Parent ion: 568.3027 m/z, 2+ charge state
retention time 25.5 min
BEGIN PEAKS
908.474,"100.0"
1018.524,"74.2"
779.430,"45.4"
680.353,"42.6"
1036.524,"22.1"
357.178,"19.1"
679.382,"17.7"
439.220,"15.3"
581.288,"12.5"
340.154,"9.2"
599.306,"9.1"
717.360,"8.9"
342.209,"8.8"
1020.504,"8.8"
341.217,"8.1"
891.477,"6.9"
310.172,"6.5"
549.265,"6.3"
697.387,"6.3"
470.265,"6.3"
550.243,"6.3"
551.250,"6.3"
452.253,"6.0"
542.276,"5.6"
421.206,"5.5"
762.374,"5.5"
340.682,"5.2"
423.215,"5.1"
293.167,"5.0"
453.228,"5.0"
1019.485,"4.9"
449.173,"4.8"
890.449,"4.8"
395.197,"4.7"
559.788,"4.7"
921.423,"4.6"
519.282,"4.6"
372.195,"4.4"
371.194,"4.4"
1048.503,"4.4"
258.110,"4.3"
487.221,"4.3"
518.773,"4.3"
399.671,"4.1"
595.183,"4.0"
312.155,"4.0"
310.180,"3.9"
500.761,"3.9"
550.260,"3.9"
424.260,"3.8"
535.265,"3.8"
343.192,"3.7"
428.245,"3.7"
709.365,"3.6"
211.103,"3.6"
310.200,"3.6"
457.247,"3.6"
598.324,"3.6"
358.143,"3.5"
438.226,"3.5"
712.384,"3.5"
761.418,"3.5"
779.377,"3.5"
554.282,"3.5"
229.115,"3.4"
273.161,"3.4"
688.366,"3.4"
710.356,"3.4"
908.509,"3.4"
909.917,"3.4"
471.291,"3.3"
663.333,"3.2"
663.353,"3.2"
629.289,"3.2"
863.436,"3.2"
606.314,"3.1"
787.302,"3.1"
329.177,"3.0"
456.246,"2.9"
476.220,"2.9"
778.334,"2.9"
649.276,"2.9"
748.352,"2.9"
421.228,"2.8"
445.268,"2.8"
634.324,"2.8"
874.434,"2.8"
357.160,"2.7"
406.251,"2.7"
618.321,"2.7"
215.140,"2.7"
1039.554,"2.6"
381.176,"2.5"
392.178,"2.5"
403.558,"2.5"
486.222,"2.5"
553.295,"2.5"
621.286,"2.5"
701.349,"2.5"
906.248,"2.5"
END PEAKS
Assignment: VQEVLQQ[Deamidated]YK
Conf.: 0.98
Mods: deamidation on Q7 | Formula: C51H82N12O17 | Monoisotopic mass: 1134.5921 Da | Matched intensity: 58% | Bonds covered: 6 of 8 | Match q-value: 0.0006 | Protein match: ATP synthase subunit beta (atpD, Q9A2V9) | Species: Caulobacter vibrioides | Order not shown by the fragments: L5-Q6, Y8-K9
Annotated peaks: 908.474 (y7), 1018.524 (y8-H2O), 779.430 (y6), 680.353 (y5), 1036.524 (y8), 357.178 (b3), 679.382 (b6-H2O), 439.220 (y3), 340.154 (b3-NH3), 341.217 (int. VLQ), 310.172 (y2), 549.265 (y4-H2O), 697.387 (b6), 470.265 (int. QEVL), 550.243 (y4-NH3), 421.206 (y3-H2O), 340.682 (y5^2), 890.449 (y7-H2O), 559.788 (precursor-NH3^2), 371.194 (int. LQQ[Deamidated]), 258.110 (int. QE), 518.773 (y8^2), 663.333 (y5-NH3), 329.177 (a3), 456.246 (b4)

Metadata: The analysed material came from Caulobacter vibrioides NA1000. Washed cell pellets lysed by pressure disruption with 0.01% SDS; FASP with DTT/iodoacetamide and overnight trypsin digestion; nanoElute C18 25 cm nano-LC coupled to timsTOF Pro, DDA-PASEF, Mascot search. Sample conditions: strain: NA1000; material: whole cells. Proteins were cut into peptides with trypsin. Acquired on timsTOF Pro.